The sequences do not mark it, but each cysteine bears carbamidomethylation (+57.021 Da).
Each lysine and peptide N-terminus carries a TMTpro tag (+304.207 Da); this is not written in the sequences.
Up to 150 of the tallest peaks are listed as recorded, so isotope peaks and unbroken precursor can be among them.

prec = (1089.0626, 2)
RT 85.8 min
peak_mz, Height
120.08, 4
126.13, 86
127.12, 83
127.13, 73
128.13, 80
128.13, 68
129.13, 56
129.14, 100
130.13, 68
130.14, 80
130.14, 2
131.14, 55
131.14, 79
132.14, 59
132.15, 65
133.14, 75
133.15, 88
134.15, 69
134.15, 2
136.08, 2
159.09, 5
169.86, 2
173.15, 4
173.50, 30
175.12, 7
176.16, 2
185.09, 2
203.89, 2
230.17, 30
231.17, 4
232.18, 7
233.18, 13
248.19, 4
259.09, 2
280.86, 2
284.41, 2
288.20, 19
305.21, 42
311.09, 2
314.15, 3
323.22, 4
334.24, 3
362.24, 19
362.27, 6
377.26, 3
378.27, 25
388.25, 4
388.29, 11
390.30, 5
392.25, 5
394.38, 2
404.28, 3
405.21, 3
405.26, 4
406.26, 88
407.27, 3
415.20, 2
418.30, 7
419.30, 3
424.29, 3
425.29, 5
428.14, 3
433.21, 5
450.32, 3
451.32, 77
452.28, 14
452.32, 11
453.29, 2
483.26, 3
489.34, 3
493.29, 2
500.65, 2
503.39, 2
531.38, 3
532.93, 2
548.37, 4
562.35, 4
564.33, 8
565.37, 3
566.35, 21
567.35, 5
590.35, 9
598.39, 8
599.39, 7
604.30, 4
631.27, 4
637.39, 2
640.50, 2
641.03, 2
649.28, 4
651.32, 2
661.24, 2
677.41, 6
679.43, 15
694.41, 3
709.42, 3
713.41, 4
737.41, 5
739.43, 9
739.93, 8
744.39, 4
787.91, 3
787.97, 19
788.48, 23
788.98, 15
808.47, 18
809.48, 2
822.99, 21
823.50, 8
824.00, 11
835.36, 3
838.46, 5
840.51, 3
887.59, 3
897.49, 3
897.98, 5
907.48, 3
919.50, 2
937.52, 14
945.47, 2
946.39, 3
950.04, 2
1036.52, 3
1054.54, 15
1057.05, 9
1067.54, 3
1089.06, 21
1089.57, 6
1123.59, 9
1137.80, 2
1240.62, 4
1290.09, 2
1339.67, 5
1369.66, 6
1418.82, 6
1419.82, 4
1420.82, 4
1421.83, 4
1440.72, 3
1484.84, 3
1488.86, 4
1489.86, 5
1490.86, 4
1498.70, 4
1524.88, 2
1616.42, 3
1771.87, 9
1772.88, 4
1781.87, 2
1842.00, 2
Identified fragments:
y1 451.32
y2 566.35
y3 679.43
y4 808.47
y5 937.52
y6 1123.59
y8 1339.67
y9 1440.72
y12 1771.87
b1 406.26
b3 590.35
b4 737.41
b5 838.46
b7 1054.54
b8 1240.62
b9 1369.66
b10 1498.70
y5-H2O 919.50
b6-H2O 907.48
b7-H2O 1036.52
a1 378.27
a3 562.35
a4 709.42
precursor^2+ 1089.06
int. PS 185.09
int. EE 259.09
int. PSFT 433.21
int. PSFTSE 649.28
F immonium 120.08
W immonium 159.09
tag ion 305.21
reporter 126.13
reporter 127.12
reporter 127.13
reporter 128.13
reporter 128.13
reporter 129.13
reporter 129.14
reporter 130.13
reporter 130.14
reporter 130.14
reporter 131.14
reporter 131.14
reporter 132.14
reporter 132.15
reporter 133.14
reporter 133.15
reporter 134.15
reporter 134.15
b1 13C 407.27
y1 13C 452.32
y2 13C 567.35
y4 13C 809.48
precursor^2+ 13C 1089.57
y12 13C 1772.88
Likeliest peptide: TPSFTSEWEEIDK
ID confidence: near certain, 99%
Alternatives: -
Formula: C86[13C]14H151N17[15N]4O32 | Explained intensity: 76% | Backbone bonds with an ion: 10 of 12 | Residues whose order the peaks leave open: P2-S3, S6-E7

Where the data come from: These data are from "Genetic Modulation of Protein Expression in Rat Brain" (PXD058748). In terms of species, the sample is from Rattus norvegicus. Enzyme used for proteolysis: trypsin. Peptides were fragmented with HCD and the spectra were recorded on Orbitrap Fusion.